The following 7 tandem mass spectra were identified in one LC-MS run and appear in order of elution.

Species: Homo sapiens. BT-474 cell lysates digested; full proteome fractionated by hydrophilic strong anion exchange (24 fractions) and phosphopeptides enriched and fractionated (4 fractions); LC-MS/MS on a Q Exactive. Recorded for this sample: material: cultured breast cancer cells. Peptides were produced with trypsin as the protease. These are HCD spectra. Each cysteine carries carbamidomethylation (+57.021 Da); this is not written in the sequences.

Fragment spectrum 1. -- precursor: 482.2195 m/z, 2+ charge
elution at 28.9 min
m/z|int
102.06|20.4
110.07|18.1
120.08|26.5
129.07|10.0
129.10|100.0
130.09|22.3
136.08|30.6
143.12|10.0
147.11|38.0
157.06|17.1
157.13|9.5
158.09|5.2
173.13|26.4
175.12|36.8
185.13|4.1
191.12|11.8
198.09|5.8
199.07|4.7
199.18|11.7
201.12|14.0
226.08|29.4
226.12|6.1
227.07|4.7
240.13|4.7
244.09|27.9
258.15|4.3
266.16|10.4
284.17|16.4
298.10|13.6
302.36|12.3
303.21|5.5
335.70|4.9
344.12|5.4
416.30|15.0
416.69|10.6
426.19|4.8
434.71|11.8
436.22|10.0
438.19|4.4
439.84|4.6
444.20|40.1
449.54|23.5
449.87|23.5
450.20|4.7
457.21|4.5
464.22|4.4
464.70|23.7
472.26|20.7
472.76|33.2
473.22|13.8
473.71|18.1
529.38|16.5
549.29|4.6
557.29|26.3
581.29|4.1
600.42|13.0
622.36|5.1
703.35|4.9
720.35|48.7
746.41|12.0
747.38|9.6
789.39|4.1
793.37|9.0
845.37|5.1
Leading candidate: [+42.0106]-SNYICHK
How sure: 0.99
Alternative assignments: n/a
Intensity explained: 47%
Precursor neutral mass: 962.424 Da
Fragment ions: 147.11 y(1)+; 284.17 y(2)+; 444.20 y(3)+; 557.29 y(4)+; 720.35 y(5)+; 244.09 b(2)+; 129.10 y(1)-H2O+; 130.09 y(1)-NH3+; 266.16 y(2)-H2O+; 426.19 y(3)-H2O+; 226.08 b(2)-H2O+; 227.07 b(2)-NH3+; 102.06 a(1)+; 473.22 precursor-H2O++; 473.71 precursor-NH3++; 110.07 H immonium; 136.08 Y immonium

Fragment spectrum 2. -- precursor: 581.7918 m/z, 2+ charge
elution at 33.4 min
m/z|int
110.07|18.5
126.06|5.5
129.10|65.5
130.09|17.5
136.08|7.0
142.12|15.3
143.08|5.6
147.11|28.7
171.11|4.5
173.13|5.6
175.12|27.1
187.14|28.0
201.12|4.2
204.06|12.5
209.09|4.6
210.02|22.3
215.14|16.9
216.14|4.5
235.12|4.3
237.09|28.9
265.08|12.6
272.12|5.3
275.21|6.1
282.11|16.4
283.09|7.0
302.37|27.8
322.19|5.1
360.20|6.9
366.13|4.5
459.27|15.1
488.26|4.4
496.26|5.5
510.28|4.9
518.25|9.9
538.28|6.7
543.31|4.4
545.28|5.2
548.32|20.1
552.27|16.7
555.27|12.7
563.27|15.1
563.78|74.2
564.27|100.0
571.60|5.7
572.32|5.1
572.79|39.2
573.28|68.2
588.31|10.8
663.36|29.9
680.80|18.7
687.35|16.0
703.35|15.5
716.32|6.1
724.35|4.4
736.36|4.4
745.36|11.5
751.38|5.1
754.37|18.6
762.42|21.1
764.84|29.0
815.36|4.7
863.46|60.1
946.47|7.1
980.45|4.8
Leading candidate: [+42.0106]-QETVDCLKK
How sure: 0.99
Alternative assignments: n/a
Intensity explained: 36%
Precursor neutral mass: 1161.569 Da
Fragment ions: 147.11 y(1)+; 275.21 y(2)+; 548.32 y(4)+; 663.36 y(5)+; 762.42 y(6)+; 863.46 y(7)+; 129.10 y(1)-H2O+; 130.09 y(1)-NH3+; 282.11 b(2)-H2O+; 283.09 b(2)-NH3+; 143.08 a(1)+; 272.12 a(2)+; 572.79 precursor-H2O++; 573.28 precursor-NH3++

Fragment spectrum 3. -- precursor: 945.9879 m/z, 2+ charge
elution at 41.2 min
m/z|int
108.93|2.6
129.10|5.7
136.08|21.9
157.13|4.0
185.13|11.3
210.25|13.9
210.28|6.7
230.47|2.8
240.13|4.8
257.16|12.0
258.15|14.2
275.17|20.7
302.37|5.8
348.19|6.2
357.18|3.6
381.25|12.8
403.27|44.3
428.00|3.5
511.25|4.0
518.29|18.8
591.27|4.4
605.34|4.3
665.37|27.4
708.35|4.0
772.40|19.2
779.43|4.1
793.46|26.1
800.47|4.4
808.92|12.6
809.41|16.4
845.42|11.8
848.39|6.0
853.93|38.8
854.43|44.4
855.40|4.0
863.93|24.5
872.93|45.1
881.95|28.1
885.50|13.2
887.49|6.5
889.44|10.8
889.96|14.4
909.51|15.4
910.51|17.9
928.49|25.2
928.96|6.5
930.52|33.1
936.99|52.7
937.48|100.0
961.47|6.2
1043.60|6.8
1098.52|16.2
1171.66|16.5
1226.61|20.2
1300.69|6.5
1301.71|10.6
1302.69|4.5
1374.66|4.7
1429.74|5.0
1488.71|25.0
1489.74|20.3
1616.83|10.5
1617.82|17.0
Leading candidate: LAYNEEQIHKFDKQK
How sure: 0.99
Alternative assignments: n/a
Intensity explained: 74%
Precursor neutral mass: 1889.961 Da
Fragment ions: 275.17 y(2)+; 403.27 y(3)+; 518.29 y(4)+; 665.37 y(5)+; 793.46 y(6)+; 930.52 y(7)+; 1043.60 y(8)+; 1171.66 y(9)+; 1300.69 y(10)+; 1429.74 y(11)+; 772.40 y(12)++; 853.93 y(13)++; 889.44 y(14)++; 185.13 b(2)+; 348.19 b(3)+; 591.27 b(5)+; 848.39 b(7)+; 961.47 b(8)+; 1098.52 b(9)+; 1226.61 b(10)+; 1488.71 b(12)+; 1616.83 b(13)+; 808.92 b(13)++; 872.93 b(14)++; 129.10 y(1)-H2O+; 257.16 y(2)-H2O+; 258.15 y(2)-NH3+; 845.42 y(13)-NH3++; 863.93 b(14)-H2O++; 157.13 a(2)+; 936.99 precursor-H2O++; 937.48 precursor-NH3++; 136.08 Y immonium; 854.43 y(13)++ iso1; 1617.82 b(13)+ iso1

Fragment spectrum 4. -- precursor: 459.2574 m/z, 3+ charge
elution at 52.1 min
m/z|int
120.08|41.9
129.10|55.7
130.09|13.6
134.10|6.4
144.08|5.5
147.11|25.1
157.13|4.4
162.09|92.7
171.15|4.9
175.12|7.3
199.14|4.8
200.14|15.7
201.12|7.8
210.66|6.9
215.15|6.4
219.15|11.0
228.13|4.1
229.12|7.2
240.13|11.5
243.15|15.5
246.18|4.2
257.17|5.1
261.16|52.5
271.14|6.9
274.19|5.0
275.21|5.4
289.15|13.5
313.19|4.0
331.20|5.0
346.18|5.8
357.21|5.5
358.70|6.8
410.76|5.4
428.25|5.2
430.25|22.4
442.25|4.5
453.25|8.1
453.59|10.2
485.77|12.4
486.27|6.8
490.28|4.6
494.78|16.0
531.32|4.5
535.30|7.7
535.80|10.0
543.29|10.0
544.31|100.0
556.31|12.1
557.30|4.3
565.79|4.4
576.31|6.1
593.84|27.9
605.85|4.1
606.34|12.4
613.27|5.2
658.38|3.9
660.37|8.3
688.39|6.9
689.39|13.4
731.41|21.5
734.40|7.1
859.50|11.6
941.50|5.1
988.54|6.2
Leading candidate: [+42.0106]-FVVEKAEQQKK
How sure: 0.99
Alternative assignments: n/a
Intensity explained: 75%
Precursor neutral mass: 1374.750 Da
Fragment ions: 147.11 y(1)+; 275.21 y(2)+; 531.32 y(4)+; 660.37 y(5)+; 731.41 y(6)+; 859.50 y(7)+; 430.25 y(7)++; 988.54 y(8)+; 494.78 y(8)++; 544.31 y(9)++; 593.84 y(10)++; 289.15 b(2)+; 129.10 y(1)-H2O+; 130.09 y(1)-NH3+; 485.77 y(8)-H2O++; 486.27 y(8)-NH3++; 535.30 y(9)-H2O++; 535.80 y(9)-NH3++; 271.14 b(2)-H2O+; 162.09 a(1)+; 261.16 a(2)+; 453.25 precursor-H2O+++; 453.59 precursor-NH3+++; 688.39 precursor++; 171.15 internal-VV-CO; 199.14 internal-VV; 200.14 internal-KA; 201.12 internal-VE-CO; 229.12 internal-VE; 357.21 internal-VEK; 428.25 internal-VEKA; 120.08 F immonium

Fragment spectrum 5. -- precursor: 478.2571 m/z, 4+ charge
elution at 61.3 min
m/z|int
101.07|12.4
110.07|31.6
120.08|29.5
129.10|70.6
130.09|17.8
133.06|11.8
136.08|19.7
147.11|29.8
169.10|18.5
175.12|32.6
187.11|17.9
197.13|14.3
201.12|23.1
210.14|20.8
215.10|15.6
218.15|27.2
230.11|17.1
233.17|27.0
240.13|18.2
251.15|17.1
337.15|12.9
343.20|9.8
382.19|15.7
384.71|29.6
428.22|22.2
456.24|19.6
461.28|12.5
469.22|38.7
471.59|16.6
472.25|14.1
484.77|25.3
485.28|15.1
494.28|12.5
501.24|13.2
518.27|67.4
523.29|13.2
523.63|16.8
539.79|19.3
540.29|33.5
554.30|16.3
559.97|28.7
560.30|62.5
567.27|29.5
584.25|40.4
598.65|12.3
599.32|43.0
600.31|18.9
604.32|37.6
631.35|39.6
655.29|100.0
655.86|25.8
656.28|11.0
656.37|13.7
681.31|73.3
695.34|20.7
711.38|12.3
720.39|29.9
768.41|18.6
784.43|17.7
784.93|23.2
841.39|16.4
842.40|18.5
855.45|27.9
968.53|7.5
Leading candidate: VDQKEITQLSHLGQGTR
How sure: 0.99
Alternative assignments: n/a
Intensity explained: 41%
Precursor neutral mass: 1908.999 Da
Fragment ions: 175.12 y(1)+; 518.27 y(5)+; 631.35 y(6)+; 768.41 y(7)+; 384.71 y(7)++; 855.45 y(8)+; 428.22 y(8)++; 968.53 y(9)+; 484.77 y(9)++; 599.32 y(11)++; 655.86 y(12)++; 720.39 y(13)++; 784.43 y(14)++; 523.29 y(14)+++; 604.32 y(16)+++; 215.10 b(2)+; 600.31 b(5)+; 501.24 y(5)-NH3+; 539.79 y(10)-H2O++; 540.29 y(10)-NH3++; 711.38 y(13)-H2O++; 187.11 a(2)+; 343.20 internal-ITQ; 101.07 Q immonium; 110.07 H immonium; 523.63 y(14)+++ iso1; 784.93 y(14)++ iso1

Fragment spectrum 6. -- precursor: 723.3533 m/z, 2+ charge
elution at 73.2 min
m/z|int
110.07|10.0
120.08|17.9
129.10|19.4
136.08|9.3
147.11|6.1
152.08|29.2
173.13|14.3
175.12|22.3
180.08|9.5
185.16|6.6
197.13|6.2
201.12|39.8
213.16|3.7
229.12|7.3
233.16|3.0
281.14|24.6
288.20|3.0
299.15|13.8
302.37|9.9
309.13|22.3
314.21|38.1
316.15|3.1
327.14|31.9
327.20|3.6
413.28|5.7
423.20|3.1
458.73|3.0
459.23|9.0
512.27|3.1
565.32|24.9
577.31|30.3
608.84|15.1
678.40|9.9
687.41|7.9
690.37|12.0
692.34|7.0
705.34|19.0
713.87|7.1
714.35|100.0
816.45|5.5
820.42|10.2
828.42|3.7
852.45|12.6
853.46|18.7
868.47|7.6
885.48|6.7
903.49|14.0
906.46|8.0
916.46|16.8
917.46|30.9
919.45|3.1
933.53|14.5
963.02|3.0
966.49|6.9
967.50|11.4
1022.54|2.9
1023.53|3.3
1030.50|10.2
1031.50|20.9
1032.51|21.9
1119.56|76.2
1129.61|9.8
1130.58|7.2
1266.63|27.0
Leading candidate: [+42.0106]-HFSESEASQILR
How sure: 0.99
Alternative assignments: n/a
Intensity explained: 41%
Precursor neutral mass: 1444.692 Da
Fragment ions: 175.12 y(1)+; 288.20 y(2)+; 687.41 y(6)+; 816.45 y(7)+; 903.49 y(8)+; 1119.56 y(10)+; 1266.63 y(11)+; 180.08 b(1)+; 327.14 b(2)+; 885.48 y(8)-H2O+; 309.13 b(2)-H2O+; 152.08 a(1)+; 299.15 a(2)+; 714.35 precursor-H2O++; 110.07 H immonium; 120.08 F immonium

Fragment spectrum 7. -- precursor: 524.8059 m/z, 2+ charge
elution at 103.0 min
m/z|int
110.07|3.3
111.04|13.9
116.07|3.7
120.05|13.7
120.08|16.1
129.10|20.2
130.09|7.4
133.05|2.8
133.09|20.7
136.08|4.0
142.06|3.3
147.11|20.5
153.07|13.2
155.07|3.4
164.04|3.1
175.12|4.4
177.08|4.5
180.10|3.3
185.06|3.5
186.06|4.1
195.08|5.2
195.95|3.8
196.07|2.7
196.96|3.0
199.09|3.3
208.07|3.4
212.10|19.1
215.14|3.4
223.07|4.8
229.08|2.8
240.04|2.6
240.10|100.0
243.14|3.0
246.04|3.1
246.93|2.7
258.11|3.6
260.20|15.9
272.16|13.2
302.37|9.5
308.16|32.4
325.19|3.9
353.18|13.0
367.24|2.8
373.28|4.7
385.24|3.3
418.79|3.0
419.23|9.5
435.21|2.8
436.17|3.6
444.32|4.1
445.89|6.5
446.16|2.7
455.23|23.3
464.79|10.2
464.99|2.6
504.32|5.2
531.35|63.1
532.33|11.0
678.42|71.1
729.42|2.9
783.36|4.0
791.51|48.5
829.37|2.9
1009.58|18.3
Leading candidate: [+42.0106]-TNLFSALIK
How sure: 0.99
Alternative assignments: n/a
Intensity explained: 57%
Precursor neutral mass: 1047.597 Da
Fragment ions: 147.11 y(1)+; 260.20 y(2)+; 373.28 y(3)+; 444.32 y(4)+; 531.35 y(5)+; 678.42 y(6)+; 791.51 y(7)+; 258.11 b(2)+; 129.10 y(1)-H2O+; 130.09 y(1)-NH3+; 240.10 b(2)-H2O+; 353.18 b(3)-H2O+; 116.07 a(1)+; 272.16 internal-SAL; 385.24 internal-SALI; 419.23 internal-LFSA; 120.08 F immonium